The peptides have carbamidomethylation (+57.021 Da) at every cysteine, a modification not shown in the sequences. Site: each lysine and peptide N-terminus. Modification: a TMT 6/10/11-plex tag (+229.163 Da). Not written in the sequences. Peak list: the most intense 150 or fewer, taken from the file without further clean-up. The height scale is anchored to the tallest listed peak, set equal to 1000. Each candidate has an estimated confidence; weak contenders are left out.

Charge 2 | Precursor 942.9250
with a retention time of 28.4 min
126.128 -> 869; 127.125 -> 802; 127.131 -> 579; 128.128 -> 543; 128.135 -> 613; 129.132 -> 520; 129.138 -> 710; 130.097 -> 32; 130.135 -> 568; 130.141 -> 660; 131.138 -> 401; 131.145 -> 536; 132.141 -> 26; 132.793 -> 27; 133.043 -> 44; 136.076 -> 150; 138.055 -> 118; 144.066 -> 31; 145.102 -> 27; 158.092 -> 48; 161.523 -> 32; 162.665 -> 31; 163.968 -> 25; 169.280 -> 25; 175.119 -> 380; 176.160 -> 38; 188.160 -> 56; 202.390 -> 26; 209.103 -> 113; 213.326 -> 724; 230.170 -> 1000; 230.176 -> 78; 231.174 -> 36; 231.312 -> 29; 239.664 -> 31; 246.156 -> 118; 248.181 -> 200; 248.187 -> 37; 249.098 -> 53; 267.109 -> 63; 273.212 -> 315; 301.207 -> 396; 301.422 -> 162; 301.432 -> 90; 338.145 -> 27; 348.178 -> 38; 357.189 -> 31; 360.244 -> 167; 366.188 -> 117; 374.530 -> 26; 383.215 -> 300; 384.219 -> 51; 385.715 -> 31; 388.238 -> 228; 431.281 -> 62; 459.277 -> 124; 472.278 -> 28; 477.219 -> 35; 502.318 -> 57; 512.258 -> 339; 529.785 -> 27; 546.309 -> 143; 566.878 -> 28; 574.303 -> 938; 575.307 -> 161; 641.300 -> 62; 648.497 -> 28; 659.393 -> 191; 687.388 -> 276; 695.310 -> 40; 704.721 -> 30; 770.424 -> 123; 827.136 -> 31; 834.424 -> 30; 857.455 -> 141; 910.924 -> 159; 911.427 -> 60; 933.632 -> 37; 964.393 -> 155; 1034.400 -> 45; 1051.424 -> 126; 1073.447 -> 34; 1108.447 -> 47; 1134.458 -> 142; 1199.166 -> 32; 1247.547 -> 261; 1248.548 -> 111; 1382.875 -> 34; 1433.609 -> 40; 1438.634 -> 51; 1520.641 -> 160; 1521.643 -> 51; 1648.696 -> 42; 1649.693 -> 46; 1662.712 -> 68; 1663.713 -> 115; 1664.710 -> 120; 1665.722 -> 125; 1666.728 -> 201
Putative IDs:
1) ASADLM[+15.9949]SYCEEHAR, probability 99%
Formula: C74[13C]4H122N21[15N]O28S2
Theoretical neutral mass: 1883.8345 Da
Precursor error: +0.5 ppm
Bond coverage: 12 of 13
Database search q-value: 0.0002
From protein: Guanine nucleotide-binding protein G(I)/G(S)/G(O) subunit gamma-12 (Gng12, Q9DAS9)
Organism: Mus musculus
Precursor neutral mass: 1883.835 Da
Peaks accounted for:
m/z 230.170: intact tag
m/z 574.303: b4
m/z 126.128: reporter ion
m/z 127.125: reporter ion
m/z 129.138: reporter ion
m/z 130.141: reporter ion
m/z 128.135: reporter ion
m/z 127.131: reporter ion
m/z 130.135: reporter ion
m/z 128.128: reporter ion
m/z 131.145: reporter ion
m/z 129.132: reporter ion
m/z 131.138: reporter ion
m/z 301.207: b1
m/z 175.119: y1
m/z 512.258: y4
m/z 273.212: a1
m/z 383.215: y3
m/z 687.388: b5
m/z 1247.547: y10-CH4SO
m/z 388.238: b2
m/z 659.393: a5
m/z 360.244: a2
m/z 575.307: b4 iso1
m/z 1520.641: y13-CH4SO
m/z 910.924: p-CH4SO 2+
m/z 964.393: y7
m/z 136.076: imm(Y)
m/z 546.309: a4
m/z 1134.458: y9-CH4SO
m/z 857.455: b7-CH4SO
m/z 1051.424: y8
m/z 459.277: b3
m/z 770.424: b6-CH4SO
m/z 246.156: y2
m/z 366.188: y3-NH3
m/z 209.103: int(HA)
m/z 1248.548: y10-CH4SO iso1
m/z 267.109: int(EH)
m/z 431.281: a3
m/z 641.300: y5
m/z 911.427: p-CH4SO 2+ iso1
m/z 249.098: int(EH-H2O)
m/z 1521.643: y13-CH4SO iso1
m/z 384.219: y3 iso1
m/z 1438.634: b11-CH4SO
m/z 158.092: y1-NH3
m/z 1034.400: y8-NH3
m/z 133.043: imm(C(cam))
m/z 1433.609: y12-CH4SO
m/z 231.174: intact tag iso1
m/z 834.424: b6
m/z 338.145: int(EHA)
m/z 132.141: reporter ion iso1

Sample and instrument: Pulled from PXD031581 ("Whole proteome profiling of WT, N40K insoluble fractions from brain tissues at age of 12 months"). Organism of origin: Mus musculus. enzyme=trypsin. These are HCD spectra acquired on Q Exactive HF.